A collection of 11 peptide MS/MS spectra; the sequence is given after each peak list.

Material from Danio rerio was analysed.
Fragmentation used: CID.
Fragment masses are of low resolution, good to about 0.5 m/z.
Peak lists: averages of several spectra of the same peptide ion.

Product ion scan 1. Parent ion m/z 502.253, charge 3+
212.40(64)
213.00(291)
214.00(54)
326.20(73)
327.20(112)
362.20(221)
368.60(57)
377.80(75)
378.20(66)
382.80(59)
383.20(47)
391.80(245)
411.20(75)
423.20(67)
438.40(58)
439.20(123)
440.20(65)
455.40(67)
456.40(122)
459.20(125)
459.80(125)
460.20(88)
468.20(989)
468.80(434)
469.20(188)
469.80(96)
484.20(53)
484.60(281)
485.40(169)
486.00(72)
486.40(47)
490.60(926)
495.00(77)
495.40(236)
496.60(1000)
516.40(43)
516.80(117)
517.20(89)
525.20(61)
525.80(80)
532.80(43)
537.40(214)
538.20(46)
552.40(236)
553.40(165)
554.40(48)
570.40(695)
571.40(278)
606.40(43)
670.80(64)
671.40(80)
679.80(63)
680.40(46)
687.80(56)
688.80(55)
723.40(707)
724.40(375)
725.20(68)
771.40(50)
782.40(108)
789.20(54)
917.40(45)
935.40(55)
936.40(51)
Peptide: QTIINPDWNFEK
Confidence: near certain, 99%
Other candidates: nothing close
Explained intensity: 49%; Backbone bonds with an ion: 5 of 11; Order not fixed by the main ion series: Q1-I4, P6-D7, F10-K12
Peak identities: 496.60 is prec-H2O+++ | 468.20 is y(7)++ | 723.40 is y(5) | 570.40 is b(5) | 724.40 is y(5) 13C | 571.40 is b(5) 13C | 391.80 is b(7)++ | 552.40 is b(5)-H2O | 362.20 is y(5)++ | 537.40 is y(4) | 456.40 is b(4) | 782.40 is b(7) | 423.20 is y(3) | 438.40 is b(4)-H2O | 935.40 is y(7)

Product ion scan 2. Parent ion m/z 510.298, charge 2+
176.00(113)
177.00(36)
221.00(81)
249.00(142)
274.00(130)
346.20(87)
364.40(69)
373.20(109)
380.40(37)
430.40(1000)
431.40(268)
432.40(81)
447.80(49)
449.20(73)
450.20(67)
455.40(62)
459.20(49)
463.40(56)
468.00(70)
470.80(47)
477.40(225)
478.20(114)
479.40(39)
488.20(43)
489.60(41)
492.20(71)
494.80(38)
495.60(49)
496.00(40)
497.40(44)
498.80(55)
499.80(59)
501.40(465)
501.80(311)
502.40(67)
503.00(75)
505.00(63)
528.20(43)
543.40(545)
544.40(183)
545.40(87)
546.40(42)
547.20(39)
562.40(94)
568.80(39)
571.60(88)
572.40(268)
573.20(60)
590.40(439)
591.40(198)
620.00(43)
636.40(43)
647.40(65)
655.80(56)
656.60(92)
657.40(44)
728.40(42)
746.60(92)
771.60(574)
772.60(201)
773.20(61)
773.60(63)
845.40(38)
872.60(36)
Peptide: FTDLLGVVR
Confidence: near certain, 99%
Other candidates: nothing close
Explained intensity: 65%; Backbone bonds with an ion: 7 of 8; Order not fixed by the main ion series: V8-R9
Peak identities: 430.40 is y(4) | 771.60 is y(7) | 543.40 is y(5) | 501.40 is prec-H2O++ | 590.40 is b(5) | 431.40 is y(4) 13C | 572.40 is b(5)-H2O | 477.40 is b(4) | 772.60 is y(7) 13C | 591.40 is b(5) 13C | 544.40 is y(5) 13C | 249.00 is b(2) | 373.20 is y(3) | 562.40 is a(5) | 746.60 is b(7) | 656.60 is y(6) | 346.20 is b(3)-H2O | 364.40 is b(3) | 647.40 is b(6) | 657.40 is y(6) 13C | 728.40 is b(7)-H2O | 872.60 is y(8)

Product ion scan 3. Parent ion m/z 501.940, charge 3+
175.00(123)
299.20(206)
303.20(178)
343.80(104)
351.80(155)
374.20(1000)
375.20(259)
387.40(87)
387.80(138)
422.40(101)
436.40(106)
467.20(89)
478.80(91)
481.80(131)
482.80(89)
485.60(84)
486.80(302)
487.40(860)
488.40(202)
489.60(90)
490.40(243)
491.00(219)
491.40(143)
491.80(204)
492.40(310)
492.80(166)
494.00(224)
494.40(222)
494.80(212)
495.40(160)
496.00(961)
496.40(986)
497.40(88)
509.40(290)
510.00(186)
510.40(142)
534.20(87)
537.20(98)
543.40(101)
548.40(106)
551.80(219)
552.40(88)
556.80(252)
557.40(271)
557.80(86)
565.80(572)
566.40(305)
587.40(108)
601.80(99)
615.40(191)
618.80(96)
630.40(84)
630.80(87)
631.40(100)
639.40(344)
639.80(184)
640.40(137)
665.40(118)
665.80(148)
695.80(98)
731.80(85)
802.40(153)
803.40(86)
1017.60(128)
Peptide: IIGHFYASQLAQR
Confidence: near certain, 99%
Other candidates: nothing close
Explained intensity: 44%; Backbone bonds with an ion: 9 of 12; Order not fixed by the main ion series: G3-Y6
Peak identities: 374.20 is y(3) | 496.00 is prec-H2O+++ | 487.40 is y(4) | 565.80 is b(10)++ | 639.40 is y(11)++ | 509.40 is b(9)++ | 375.20 is y(3) 13C | 488.40 is y(4) 13C | 615.40 is y(5) | 303.20 is y(2) | 351.80 is y(6)++ | 802.40 is b(7) | 1017.60 is b(9) | 175.00 is y(1) | 665.40 is b(12)++ | 436.40 is b(8)-H2O++ | 601.80 is b(11)++ or y(10)-H2O++ | 695.80 is y(12)++ | 387.40 is y(7)++ | 803.40 is b(7) 13C

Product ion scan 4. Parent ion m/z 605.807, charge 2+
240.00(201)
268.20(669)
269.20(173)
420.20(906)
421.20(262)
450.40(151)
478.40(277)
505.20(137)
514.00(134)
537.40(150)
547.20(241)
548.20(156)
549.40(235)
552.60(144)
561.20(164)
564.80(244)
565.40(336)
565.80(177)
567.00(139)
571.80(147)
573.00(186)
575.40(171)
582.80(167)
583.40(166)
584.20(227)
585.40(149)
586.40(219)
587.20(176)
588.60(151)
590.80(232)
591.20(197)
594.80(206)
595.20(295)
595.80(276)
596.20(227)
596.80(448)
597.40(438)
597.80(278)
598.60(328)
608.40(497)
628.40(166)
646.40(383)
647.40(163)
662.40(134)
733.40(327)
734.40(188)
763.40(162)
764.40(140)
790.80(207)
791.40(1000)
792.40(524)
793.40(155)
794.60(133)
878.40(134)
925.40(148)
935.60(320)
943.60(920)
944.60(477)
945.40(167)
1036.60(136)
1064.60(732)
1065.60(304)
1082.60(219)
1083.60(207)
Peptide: Q[-17.0265]RPISPESGEK
Confidence: near certain, 99%
Other candidates: nothing close
Explained intensity: 54%; Backbone bonds with an ion: 7 of 10; Order not fixed by the main ion series: Q1-R2, P3-I4, S8-G9
Peak identities: 791.40 is b(7) | 943.60 is y(9) | 420.20 is y(4) | 1064.60 is b(10) | 268.20 is b(2) | 792.40 is b(7) 13C | 944.60 is y(9) 13C | 596.80 is prec-H2O++ | 646.40 is y(6) | 565.40 is b(5) | 733.40 is y(7) | 935.60 is b(9) | 1065.60 is b(10) 13C | 478.40 is b(4) | 421.20 is y(4) 13C | 549.40 is y(5) | 1082.60 is y(10)-NH3 | 734.40 is y(7) 13C | 628.40 is y(6)-H2O | 647.40 is y(6) 13C | 450.40 is a(4) | 537.40 is a(5) | 1036.60 is a(10) | 662.40 is b(6)

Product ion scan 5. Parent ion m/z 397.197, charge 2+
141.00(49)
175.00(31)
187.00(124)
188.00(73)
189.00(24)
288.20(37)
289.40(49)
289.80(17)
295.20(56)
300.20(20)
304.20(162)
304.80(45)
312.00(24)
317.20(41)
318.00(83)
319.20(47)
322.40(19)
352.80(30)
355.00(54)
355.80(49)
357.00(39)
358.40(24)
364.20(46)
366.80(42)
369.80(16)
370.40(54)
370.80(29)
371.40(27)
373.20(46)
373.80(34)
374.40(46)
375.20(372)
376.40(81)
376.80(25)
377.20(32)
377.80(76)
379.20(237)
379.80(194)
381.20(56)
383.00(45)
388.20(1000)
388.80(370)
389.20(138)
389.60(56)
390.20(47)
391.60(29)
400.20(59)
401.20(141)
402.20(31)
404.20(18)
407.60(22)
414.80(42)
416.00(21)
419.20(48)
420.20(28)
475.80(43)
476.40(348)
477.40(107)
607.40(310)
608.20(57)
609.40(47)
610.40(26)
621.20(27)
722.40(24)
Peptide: ADMTSLR
Confidence: near certain, 99%
Other candidates: nothing close
Explained intensity: 52%; Backbone bonds with an ion: 6 of 6; Order not fixed by the main ion series: none
Peak identities: 388.20 is prec-H2O++ | 375.20 is y(3) | 476.40 is y(4) | 607.40 is y(5) | 304.20 is y(5)++ | 401.20 is b(4)-H2O | 187.00 is b(2) | 477.40 is y(4) 13C | 318.00 is b(3) | 376.40 is y(3) 13C | 419.20 is b(4) | 288.20 is y(2) | 175.00 is y(1) | 402.20 is b(4)-H2O 13C | 722.40 is y(6)

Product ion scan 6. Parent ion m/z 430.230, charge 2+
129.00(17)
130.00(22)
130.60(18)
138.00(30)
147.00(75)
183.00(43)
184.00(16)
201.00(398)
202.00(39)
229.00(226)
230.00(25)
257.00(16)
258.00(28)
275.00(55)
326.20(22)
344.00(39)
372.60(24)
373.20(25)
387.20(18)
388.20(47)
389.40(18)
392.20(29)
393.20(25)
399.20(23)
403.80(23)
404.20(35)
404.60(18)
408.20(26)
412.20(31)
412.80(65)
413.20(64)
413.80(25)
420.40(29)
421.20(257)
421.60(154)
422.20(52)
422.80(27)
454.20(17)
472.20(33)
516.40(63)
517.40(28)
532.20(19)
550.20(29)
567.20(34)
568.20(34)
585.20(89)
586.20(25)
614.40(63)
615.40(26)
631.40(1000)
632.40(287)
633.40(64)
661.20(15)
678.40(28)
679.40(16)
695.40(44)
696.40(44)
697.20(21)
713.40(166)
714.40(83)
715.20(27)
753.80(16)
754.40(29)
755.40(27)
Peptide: DLDQLQK
Confidence: near certain, 99%
Other candidates: nothing close
Explained intensity: 66%; Backbone bonds with an ion: 5 of 6; Order not fixed by the main ion series: D1-L2
Peak identities: 631.40 is y(5) | 201.00 is a(2) | 632.40 is y(5) 13C | 421.20 is prec-H2O++ | 229.00 is b(2) | 713.40 is b(6) | 585.20 is b(5) | 714.40 is b(6) 13C | 147.00 is y(1) | 275.00 is y(2) | 388.20 is y(3) | 695.40 is b(6)-H2O | 344.00 is b(3) | 567.20 is b(5)-H2O | 472.20 is b(4) | 586.20 is b(5) 13C | 130.00 is y(1)-NH3 | 326.20 is b(3)-H2O | 389.40 is y(3) 13C

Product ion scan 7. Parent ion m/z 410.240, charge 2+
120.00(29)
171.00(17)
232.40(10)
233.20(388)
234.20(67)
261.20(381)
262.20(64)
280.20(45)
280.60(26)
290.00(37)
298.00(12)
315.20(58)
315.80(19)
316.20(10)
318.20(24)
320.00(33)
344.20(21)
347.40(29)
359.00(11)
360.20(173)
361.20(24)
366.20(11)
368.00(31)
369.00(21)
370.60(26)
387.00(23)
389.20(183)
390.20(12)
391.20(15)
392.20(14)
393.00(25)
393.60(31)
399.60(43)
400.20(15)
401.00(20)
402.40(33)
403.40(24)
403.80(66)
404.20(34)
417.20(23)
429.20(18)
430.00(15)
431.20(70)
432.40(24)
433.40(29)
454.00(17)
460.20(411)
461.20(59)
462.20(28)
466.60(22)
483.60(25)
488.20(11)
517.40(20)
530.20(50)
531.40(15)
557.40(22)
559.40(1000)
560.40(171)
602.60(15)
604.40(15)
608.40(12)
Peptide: FLVAVDR
Confidence: very likely, 90%
Other candidates: nothing close
Explained intensity: 71%; Backbone bonds with an ion: 4 of 6; Order not fixed by the main ion series: F1-L2, D6-R7
Peak identities: 559.40 is y(5) | 460.20 is y(4) | 233.20 is a(2) | 261.20 is b(2) | 389.20 is y(3) | 360.20 is b(3) | 560.40 is y(5) 13C | 431.20 is b(4) | 461.20 is y(4) 13C | 530.20 is b(5) | 290.00 is y(2) | 432.40 is b(4) 13C | 361.20 is b(3) 13C | 390.20 is y(3) 13C

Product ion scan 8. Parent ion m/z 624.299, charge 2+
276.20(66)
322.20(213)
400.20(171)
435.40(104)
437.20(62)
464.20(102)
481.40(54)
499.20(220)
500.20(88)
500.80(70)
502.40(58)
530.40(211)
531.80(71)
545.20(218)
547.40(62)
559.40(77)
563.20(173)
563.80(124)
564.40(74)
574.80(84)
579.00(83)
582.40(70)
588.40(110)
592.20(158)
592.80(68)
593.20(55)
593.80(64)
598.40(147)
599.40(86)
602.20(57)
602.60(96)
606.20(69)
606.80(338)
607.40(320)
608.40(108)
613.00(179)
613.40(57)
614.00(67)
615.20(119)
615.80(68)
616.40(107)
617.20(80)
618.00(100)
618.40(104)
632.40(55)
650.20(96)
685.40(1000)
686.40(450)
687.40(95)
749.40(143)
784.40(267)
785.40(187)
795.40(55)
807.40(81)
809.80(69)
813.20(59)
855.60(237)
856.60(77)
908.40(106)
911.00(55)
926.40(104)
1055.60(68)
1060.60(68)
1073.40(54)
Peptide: GMGM[+15.9949]AVSYLFR
Confidence: very likely, 90%
Other candidates: GM[+15.9949]GMAVSYLFR [long shot, 10%]
The site of the modification is ambiguous.
Explained intensity: 47%; Backbone bonds with an ion: 8 of 10; Order not fixed by the main ion series: G1-M2, G3-M4
Peak identities, taking the likeliest candidate: 685.40 is y(5) | 686.40 is y(5) 13C | 784.40 is y(6) | 855.60 is y(7) | 545.20 is b(6)-H2O | 322.20 is y(2) | 530.40 is y(9)++ | 563.20 is b(6) | 598.40 is y(4) | 615.20 is prec-H2O++ | 908.40 is b(9)-H2O | 926.40 is b(9) | 435.40 is y(3) | 464.20 is b(5) | 650.20 is b(7) | 856.60 is y(7) 13C | 1055.60 is b(10)-H2O | 813.20 is b(8) | 795.40 is b(8)-H2O | 632.40 is b(7)-H2O | 1073.40 is b(10)

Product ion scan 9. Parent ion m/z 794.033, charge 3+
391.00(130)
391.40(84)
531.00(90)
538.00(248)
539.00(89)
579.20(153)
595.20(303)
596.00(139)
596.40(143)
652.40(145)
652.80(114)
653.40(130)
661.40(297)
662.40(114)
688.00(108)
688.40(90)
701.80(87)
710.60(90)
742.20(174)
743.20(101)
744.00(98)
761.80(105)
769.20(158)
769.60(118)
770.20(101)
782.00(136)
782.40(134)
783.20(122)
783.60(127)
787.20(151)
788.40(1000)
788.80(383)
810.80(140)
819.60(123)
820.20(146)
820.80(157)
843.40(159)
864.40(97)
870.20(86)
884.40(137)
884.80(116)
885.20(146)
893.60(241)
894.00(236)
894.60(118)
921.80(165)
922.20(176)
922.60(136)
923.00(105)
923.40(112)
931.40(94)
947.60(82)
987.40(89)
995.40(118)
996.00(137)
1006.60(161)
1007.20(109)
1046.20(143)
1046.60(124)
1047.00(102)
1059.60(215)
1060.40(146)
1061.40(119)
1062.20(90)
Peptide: KMEIIDDDVPSMYTFGFTDR
Confidence: near certain, 99%
Other candidates: nothing close
Explained intensity: 37%; Backbone bonds with an ion: 8 of 19; Order not fixed by the main ion series: K1-V9, P10-M12, D19-R20
Peak identities: 788.40 is prec-H2O+++ | 595.20 is y(5) | 661.40 is y(11)++ | 893.60 is b(15)++ | 1059.60 is b(9) | 922.20 is b(16)++ | 742.20 is y(6) | 1006.60 is y(8) | 843.40 is y(7) | 1060.40 is b(9) 13C | 1046.20 is b(18)++ | 391.00 is y(3) | 769.60 is b(13)++ | 995.40 is b(17)++ | 688.00 is b(12)++ | 743.20 is y(6) 13C

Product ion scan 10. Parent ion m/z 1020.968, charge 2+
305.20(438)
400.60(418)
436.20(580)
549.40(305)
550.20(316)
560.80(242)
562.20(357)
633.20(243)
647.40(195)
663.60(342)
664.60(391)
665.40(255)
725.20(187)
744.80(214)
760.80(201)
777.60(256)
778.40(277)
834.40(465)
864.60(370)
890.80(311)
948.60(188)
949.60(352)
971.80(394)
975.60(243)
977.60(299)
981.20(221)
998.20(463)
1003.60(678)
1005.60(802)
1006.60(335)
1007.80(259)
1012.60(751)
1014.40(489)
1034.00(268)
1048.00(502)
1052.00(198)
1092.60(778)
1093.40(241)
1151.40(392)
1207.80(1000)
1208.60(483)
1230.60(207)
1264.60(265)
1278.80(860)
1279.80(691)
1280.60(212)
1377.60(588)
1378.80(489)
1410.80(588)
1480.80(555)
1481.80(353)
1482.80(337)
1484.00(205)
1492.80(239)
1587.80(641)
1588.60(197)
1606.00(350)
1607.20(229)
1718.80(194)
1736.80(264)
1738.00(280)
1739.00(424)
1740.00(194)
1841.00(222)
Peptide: ADC[+57.0215]TIAMADSDLLDLMTGK
Confidence: near certain, 99%
Other candidates: nothing close
Explained intensity: 51%; Backbone bonds with an ion: 11 of 18; Order not fixed by the main ion series: A1-I5, A6-M7, T17-K19
Peak identities: 1207.80 is y(11) | 1278.80 is y(12) | 1005.60 is y(9) | 1092.60 is y(10) | 1279.80 is y(12) 13C | 1587.80 is b(15)-H2O | 1377.60 is b(13) | 436.20 is y(4) | 1480.80 is y(14) | 834.40 is b(8) | 305.20 is y(3) | 1151.40 is b(11) | 664.60 is y(6) | 1481.80 is y(14) 13C | 949.60 is b(9) | 1606.00 is b(15) | 1006.60 is y(9) 13C | 890.80 is y(8) | 549.40 is y(5) | 1738.00 is b(16) 13C | 1264.60 is b(12) | 1736.80 is b(16) | 777.60 is y(7) | 1093.40 is y(10) 13C | 1492.80 is b(14) | 1607.20 is b(15) 13C | 647.40 is y(6)-NH3 | 1718.80 is b(16)-H2O

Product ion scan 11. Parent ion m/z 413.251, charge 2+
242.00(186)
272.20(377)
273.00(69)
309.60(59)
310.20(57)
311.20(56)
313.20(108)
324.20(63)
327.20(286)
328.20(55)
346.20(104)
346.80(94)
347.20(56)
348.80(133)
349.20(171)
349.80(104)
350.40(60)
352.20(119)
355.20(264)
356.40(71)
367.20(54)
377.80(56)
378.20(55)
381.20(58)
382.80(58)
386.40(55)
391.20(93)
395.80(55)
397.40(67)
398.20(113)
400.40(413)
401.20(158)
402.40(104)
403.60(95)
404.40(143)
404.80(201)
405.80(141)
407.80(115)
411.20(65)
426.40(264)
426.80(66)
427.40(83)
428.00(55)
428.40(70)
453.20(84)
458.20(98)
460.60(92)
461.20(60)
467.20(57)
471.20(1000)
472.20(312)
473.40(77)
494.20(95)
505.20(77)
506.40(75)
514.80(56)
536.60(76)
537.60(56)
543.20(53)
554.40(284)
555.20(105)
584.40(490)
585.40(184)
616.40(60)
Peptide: AGLLAQPR
Confidence: near certain, 99%
Other candidates: nothing close
Explained intensity: 49%; Backbone bonds with an ion: 4 of 7; Order not fixed by the main ion series: A1-L3, P7-R8
Peak identities: 471.20 is y(4) | 584.40 is y(5) | 400.40 is y(3) | 272.20 is y(2) | 472.20 is y(4) 13C | 554.40 is b(6) | 426.40 is b(5) | 355.20 is b(4) | 242.00 is b(3) | 585.40 is y(5) 13C | 401.20 is y(3) 13C | 404.40 is prec-H2O++ | 356.40 is b(4) 13C